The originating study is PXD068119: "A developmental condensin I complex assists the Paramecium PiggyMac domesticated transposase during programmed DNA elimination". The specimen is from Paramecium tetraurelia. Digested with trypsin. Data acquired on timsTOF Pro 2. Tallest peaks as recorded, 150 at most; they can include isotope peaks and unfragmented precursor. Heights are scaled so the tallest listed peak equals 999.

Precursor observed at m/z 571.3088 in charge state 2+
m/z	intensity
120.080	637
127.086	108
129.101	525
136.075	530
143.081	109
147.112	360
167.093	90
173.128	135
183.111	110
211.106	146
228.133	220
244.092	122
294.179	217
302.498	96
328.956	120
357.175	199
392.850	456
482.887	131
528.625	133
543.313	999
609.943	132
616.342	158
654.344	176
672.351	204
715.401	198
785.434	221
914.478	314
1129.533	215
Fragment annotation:
- 129.101: y1-H2O
- 147.112: y1
- 211.106: b2-NH3
- 228.133: b2
- 244.092: internal NE
- 357.175: b3
- 543.313: y5
- 654.344: y6-H2O
- 672.351: y6
- 785.434: y7
- 914.478: y8
Candidate: LNEIEPGEIK
Match confidence: high, 99%
Mods: none; Formula: C50H84N12O18; Calculated mass: 1140.6027 Da; Share of listed intensity explained: 49%; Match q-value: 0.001; Taxon: Paramecium tetraurelia